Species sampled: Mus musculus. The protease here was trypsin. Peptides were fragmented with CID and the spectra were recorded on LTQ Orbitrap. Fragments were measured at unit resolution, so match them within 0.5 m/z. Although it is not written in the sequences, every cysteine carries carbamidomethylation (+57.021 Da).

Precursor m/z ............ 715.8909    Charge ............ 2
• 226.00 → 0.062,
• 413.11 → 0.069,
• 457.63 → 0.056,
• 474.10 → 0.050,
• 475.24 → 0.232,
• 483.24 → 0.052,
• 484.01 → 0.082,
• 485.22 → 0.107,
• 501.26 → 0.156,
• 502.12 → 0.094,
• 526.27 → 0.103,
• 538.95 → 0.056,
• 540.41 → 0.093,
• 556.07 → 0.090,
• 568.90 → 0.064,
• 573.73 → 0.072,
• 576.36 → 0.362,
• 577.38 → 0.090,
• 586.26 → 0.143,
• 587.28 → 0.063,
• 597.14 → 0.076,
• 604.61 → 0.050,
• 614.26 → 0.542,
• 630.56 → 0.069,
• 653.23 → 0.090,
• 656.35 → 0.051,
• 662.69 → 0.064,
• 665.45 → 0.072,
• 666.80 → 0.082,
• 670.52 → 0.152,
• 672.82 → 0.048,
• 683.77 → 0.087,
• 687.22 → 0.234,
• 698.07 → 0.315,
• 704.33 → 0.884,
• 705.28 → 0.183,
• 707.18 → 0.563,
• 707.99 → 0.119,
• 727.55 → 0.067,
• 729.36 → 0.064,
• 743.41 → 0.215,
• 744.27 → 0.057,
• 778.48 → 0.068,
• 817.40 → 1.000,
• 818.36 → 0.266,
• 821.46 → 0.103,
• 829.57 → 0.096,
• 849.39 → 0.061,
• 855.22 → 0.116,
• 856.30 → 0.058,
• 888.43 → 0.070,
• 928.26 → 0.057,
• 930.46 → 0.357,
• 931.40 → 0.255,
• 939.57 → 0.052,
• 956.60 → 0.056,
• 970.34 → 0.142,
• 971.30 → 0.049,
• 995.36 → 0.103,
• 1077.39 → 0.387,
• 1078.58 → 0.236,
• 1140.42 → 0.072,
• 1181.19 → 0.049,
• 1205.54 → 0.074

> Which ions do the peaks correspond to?
  226.00 b3
  475.24 y5
  483.24 b5-H2O
  501.26 b5
  576.36 y6
  577.38 y6 isotope
  586.26 a6
  597.14 b6-NH3
  614.26 b6
  687.22 y7-NH3
  704.33 y7
  705.28 y7 isotope
  707.18 prec-H2O^2
  817.40 y8
  818.36 y8 isotope
  930.46 y9
  931.40 y9 isotope
  939.57 b9-NH3
  956.60 b9
  1077.39 y10
  1078.58 y10 isotope
  1205.54 y11

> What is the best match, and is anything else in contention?
PGAQFLIQTGSVGR
Est. probability: 99%

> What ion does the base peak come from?
That's y8 at m/z 817.40, in other words the last 8 residues (IQTGSVGR), charge 1+.